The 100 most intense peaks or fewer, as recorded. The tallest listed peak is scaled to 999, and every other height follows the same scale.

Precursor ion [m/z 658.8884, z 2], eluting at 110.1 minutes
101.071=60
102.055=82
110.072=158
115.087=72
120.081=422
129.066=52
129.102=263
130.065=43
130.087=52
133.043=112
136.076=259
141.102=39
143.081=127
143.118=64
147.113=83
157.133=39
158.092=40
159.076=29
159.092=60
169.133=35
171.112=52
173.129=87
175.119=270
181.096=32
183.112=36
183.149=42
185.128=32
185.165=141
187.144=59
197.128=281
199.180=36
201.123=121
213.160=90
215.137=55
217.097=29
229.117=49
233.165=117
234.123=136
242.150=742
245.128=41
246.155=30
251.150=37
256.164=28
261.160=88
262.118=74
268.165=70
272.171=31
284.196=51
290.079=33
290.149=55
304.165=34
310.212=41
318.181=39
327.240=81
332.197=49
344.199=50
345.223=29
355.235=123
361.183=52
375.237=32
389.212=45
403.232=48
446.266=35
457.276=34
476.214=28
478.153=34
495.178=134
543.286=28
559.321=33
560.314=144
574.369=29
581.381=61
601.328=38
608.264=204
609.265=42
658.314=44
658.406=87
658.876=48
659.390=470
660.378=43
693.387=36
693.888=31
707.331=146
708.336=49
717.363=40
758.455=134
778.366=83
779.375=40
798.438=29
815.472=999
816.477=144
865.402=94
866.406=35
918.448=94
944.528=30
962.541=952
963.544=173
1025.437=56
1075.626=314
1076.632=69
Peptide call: AAVLFGVVNTVAR (confidence 0.99)
Mods: none
Calculated monoisotopic mass: 1315.7612 Da
Precursor error: +0.8 ppm
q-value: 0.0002
Source protein: Protein-cysteine N-palmitoyltransferase HHAT-like protein (Hhatl, Q9D1G3)
Protein positions: 302-314
Taxon: Mus musculus
Annotated peaks: 115.087 a2, 120.081 immonium F, 143.081 b2, 143.118 int(AV-CO), 158.092 y1-NH3, 171.112 int(AV), 173.129 int(TV-CO), 175.119 y1, 183.112 int(TV-H2O), 185.165 int(VL-CO), 201.123 int(TV), 213.160 int(VL), 233.165 int(LF-CO), 242.150 b3, 246.155 y2, 256.164 int(GVV), 261.160 int(LF), 284.196 int(AVL), 304.165 int(FGV), 318.181 int(LFG), 327.240 a4, 345.223 y3, 355.235 b4, 403.232 int(FGVV), 543.286 y5-NH3, 559.321 b6, 560.314 y5, 758.455 y7, 815.472 y8, 816.477 y8 13C, 944.528 y9-H2O, 962.541 y9, 963.544 y9 13C, 1075.626 y10, 1076.632 y10 13C

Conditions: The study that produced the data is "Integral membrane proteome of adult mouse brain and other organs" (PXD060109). Sample from Mus musculus. Sample conditions: genotype: wild type; material: intestine; extract: integral membrane fraction (carbonate-extracted); time: adult. The digesting enzyme was trypsin.